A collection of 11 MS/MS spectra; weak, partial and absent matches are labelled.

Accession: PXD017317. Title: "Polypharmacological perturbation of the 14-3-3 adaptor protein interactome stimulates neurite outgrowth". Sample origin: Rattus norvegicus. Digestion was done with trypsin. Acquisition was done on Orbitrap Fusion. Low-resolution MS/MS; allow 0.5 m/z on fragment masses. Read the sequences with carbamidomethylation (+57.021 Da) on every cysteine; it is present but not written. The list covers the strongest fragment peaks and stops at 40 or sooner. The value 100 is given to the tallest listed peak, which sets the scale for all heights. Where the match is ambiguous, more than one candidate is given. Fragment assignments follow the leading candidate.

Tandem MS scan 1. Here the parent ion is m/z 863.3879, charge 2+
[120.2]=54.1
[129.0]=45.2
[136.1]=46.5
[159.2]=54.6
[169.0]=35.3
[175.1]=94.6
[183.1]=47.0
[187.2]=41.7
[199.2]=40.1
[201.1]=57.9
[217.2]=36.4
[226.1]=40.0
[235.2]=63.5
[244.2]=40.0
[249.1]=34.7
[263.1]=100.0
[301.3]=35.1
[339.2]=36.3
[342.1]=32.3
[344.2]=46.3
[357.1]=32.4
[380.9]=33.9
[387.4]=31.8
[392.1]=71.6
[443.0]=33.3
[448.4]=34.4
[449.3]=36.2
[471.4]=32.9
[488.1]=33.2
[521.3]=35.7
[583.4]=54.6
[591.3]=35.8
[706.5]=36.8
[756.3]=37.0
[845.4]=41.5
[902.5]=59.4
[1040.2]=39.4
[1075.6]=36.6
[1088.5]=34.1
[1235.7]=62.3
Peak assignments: y(1) 175.1, y(4) 583.4, y(7) 902.5, y(8) 1088.5, y(9) 1235.7, b(2) 263.1, b(3) 392.1, a(2) 235.2, imm W 159.2
Match: FDEVFWFGDFNFR
Confidence in the match: 98%

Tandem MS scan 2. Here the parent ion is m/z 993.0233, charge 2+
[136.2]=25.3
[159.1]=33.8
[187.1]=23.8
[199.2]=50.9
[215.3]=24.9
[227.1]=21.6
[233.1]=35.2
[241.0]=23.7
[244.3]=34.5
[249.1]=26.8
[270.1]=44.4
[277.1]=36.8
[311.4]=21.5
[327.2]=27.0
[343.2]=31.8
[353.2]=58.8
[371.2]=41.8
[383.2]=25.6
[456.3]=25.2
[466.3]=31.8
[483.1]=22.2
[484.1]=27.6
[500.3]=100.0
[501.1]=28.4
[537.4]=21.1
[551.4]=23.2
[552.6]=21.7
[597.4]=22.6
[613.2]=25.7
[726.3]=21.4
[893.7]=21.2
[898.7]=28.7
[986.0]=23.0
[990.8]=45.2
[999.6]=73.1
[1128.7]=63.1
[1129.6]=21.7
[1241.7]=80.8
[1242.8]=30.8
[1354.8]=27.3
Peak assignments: y(4) 500.3, y(8) 898.7, y(9) 999.6, y(10) 1128.7, y(11) 1241.7, y(12) 1354.8, a(2) 233.1, y(10) iso1 1129.6, y(11) iso1 1242.8
Match: IFPGDTILETGEVIPPMR
Confidence in the match: 90%

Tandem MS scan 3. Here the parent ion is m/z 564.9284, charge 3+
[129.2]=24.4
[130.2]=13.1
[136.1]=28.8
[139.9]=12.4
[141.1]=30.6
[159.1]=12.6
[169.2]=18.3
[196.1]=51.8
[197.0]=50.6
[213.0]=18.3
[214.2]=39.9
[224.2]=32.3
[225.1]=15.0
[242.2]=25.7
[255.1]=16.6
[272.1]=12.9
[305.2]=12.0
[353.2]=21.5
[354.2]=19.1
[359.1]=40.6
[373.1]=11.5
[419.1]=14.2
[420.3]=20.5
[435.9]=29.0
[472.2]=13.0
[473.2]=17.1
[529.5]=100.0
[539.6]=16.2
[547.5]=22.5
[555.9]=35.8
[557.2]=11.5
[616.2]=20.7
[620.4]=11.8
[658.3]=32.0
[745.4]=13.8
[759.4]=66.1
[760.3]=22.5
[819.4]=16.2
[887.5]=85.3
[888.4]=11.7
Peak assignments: none
Match: unidentified

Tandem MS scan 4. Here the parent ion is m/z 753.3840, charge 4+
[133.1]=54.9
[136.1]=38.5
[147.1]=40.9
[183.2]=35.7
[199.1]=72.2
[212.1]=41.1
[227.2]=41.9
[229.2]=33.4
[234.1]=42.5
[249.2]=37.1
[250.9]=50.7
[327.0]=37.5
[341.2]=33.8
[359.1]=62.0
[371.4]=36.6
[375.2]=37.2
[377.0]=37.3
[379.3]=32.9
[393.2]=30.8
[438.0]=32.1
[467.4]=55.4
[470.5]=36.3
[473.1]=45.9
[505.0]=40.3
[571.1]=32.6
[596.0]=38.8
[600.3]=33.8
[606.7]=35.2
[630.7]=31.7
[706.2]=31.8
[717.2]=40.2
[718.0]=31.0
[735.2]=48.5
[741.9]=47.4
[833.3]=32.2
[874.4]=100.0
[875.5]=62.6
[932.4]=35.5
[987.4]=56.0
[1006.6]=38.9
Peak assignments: none
Match: no reliable match

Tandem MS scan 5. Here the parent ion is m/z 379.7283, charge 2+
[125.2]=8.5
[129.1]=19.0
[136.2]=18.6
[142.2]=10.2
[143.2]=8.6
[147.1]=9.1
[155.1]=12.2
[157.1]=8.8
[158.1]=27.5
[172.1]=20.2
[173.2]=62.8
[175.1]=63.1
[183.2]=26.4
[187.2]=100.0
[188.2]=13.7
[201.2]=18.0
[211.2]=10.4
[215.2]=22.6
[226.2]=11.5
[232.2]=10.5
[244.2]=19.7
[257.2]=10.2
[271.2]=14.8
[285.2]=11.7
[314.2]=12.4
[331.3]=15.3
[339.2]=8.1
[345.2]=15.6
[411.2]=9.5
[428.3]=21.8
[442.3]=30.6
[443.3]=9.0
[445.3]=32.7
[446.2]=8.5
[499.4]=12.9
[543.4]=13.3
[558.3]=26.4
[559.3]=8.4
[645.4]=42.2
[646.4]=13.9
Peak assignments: y(1) 175.1, y(3) 331.3, y(4) 445.3, y(5) 558.3, y(6) 645.4, b(2) 201.2, b(3) 314.2, b(4) 428.3, y(1)-H2O 157.1, y(1)-NH3 158.1, y(2)-NH3 257.2, b(2)-H2O 183.2, b(4)-NH3 411.2, a(2) 173.2, y(4) iso1 446.2, y(5) iso1 559.3, y(6) iso1 646.4
Match: LSLNGVR
Confidence in the match: 90%

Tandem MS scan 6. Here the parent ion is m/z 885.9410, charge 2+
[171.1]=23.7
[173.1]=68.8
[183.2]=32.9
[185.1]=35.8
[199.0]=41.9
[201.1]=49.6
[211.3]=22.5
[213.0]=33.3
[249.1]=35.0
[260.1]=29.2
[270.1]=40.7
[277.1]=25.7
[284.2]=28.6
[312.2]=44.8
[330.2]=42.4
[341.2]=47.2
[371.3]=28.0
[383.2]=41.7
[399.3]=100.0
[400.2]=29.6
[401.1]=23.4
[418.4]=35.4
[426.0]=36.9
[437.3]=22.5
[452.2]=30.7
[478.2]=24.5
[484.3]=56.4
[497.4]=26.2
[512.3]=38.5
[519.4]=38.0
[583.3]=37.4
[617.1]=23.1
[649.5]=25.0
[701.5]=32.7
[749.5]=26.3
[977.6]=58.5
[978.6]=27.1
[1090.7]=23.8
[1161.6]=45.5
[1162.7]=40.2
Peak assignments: none
Match: unidentified

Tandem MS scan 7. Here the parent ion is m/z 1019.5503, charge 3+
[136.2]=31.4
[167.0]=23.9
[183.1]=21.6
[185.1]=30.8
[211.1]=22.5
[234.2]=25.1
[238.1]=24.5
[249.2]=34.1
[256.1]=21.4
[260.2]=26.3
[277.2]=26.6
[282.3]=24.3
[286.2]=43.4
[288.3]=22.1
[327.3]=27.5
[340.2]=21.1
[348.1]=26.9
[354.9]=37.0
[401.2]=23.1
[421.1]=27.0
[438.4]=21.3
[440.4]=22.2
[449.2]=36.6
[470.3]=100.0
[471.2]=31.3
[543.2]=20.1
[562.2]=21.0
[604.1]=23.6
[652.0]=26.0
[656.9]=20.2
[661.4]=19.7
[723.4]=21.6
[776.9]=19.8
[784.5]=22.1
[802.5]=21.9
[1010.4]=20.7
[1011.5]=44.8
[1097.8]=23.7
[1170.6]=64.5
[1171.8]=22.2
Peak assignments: y(2) 260.2, y(4) 470.3, y(7) 802.5, y(11) 1170.6, b(3) 286.2, b(4) 449.2, b(5) 562.2, b(6) 661.4, y(7)-H2O 784.5, imm Y 136.2, y(4) iso1 471.2, y(11) iso1 1171.8
Match: ADVYLVQVLYHVEELDPSALANFPLLK
Confidence in the match: 90%

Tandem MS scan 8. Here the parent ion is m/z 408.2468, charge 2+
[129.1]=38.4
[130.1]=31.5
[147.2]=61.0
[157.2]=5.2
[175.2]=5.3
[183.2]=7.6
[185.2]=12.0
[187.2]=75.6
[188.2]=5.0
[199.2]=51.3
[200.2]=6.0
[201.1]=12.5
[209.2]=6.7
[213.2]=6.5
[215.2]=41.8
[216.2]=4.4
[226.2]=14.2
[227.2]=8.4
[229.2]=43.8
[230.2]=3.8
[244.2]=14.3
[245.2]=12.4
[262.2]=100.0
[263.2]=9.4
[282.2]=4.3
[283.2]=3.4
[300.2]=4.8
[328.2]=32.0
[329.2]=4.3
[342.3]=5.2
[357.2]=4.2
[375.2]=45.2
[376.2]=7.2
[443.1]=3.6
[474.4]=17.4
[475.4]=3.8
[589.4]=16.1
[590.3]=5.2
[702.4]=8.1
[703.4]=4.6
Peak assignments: y(1) 147.2, y(3) 375.2, y(4) 474.4, y(6) 702.4, b(3) 342.3, y(1)-H2O 129.1, y(3)-H2O 357.2, b(2)-NH3 226.2, a(2) 215.2, y(3) iso1 376.2, y(4) iso1 475.4, y(6) iso1 703.4
Match: LEVVEVK
Confidence in the match: 40%
Next best: IDLVDIK (25%)
Different peptides fit this precursor.

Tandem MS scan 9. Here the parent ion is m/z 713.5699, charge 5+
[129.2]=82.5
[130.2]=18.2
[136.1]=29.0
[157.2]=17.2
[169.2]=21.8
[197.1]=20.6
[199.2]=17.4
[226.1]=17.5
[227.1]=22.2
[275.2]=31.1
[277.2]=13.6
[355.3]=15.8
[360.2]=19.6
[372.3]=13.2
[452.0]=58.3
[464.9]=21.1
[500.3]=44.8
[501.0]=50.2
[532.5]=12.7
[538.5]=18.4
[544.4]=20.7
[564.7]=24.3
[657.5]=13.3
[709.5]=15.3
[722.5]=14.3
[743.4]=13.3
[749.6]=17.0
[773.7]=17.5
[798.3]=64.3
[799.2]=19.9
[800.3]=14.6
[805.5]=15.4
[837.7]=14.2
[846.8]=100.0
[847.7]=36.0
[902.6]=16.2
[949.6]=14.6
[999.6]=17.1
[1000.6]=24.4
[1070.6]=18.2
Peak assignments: none
Match: no confident match

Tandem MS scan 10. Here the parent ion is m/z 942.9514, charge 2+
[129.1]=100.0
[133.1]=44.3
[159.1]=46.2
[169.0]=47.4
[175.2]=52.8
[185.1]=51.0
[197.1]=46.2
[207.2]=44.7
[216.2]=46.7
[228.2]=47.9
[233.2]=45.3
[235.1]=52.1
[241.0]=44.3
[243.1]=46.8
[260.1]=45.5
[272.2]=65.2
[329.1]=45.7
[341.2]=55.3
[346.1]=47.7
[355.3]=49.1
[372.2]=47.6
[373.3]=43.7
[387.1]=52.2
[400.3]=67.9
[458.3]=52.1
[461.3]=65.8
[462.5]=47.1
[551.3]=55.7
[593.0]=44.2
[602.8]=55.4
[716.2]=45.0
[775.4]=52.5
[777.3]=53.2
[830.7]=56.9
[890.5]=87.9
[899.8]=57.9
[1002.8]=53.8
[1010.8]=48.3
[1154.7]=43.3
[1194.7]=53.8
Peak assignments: none
Match: unassigned

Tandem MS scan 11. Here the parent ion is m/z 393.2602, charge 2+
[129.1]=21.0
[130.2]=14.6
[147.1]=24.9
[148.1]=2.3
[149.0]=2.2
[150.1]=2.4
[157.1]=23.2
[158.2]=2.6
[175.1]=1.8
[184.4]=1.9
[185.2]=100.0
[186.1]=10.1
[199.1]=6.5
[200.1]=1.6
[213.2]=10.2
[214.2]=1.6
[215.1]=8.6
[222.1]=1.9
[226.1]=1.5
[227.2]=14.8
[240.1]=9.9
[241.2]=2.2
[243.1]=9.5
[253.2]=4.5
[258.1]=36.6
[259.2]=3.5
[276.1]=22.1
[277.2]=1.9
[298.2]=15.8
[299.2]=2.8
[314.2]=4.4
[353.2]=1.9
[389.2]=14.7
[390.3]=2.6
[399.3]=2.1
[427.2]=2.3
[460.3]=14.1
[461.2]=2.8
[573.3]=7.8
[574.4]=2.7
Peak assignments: y(1) 147.1, y(2) 276.1, y(3) 389.2, y(4) 460.3, y(5) 573.3, b(2) 213.2, y(1)-H2O 129.1, y(2)-H2O 258.1, a(2) 185.2, a(3) 298.2, y(3) iso1 390.3, y(4) iso1 461.2, y(5) iso1 574.4
Match: VILALEK
Confidence in the match: 85%